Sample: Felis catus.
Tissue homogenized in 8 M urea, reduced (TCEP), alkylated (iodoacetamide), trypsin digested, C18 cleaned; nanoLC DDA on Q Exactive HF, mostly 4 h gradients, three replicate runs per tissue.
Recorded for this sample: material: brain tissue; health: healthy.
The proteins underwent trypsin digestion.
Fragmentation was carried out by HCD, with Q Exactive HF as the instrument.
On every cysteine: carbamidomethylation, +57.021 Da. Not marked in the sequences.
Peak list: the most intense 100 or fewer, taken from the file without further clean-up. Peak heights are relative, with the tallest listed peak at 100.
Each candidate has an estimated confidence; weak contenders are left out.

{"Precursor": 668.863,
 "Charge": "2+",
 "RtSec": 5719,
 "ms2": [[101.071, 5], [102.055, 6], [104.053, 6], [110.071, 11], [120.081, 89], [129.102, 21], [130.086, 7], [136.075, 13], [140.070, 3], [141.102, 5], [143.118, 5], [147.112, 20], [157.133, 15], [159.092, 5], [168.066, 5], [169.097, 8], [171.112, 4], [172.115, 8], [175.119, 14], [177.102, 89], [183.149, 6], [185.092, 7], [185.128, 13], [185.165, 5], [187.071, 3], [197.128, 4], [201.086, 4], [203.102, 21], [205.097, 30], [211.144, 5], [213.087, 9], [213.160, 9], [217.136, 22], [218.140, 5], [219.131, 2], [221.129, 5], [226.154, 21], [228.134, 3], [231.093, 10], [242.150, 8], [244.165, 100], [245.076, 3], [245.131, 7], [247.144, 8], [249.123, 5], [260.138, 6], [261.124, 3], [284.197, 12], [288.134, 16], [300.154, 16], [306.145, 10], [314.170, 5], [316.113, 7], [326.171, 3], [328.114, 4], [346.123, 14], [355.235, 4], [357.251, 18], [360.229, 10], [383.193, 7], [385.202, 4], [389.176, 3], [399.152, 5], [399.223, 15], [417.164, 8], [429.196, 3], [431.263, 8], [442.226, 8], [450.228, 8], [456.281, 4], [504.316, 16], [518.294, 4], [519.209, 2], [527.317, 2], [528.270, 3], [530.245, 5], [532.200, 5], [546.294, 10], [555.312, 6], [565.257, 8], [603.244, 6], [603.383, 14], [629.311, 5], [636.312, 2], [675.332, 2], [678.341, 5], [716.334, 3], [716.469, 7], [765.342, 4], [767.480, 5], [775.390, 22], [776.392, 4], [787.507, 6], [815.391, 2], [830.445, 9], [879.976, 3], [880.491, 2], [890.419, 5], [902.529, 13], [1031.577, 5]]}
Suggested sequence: GFTEDAIVFLPK
Est. probability: 0.99
Close rivals: none found
Calculated monoisotopic mass: 1335.7075 Da
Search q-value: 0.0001
Assigned peaks: 147.112 (y1), 244.165 (y2), 357.251 (y3), 504.316 (y4), 603.383 (y5), 716.469 (y6), 787.507 (y7), 902.529 (y8), 1031.577 (y9), 205.097 (b2), 306.145 (b3), 129.102 (y1-H2O), 130.086 (y1-NH3), 226.154 (y2-H2O), 288.134 (b3-H2O), 532.200 (b5-H2O), 603.244 (b6-H2O), 815.391 (b8-H2O), 177.102 (a2), 157.133 (int(AI-CO)), 183.149 (int(LP-CO)), 185.128 (int(AI)), 185.165 (int(IV-CO)), 187.071 (int(DA)), 211.144 (int(LP)), 213.160 (int(IV)), 221.129 (int(FT-CO)), 245.076 (int(ED)), 247.144 (int(VF)), 249.123 (int(FT)), 284.197 (int(AIV)), 300.154 (int(DAI)), 316.113 (int(EDA)), 328.114 (int(TED-H2O)), 346.123 (int(TED)), 360.229 (int(IVF)), 399.223 (int(DAIV)), 417.164 (int(TEDA)), 429.196 (int(EDAI)), 431.263 (int(AIVF)), 102.055 (Imm-E), 120.081 (Imm-F)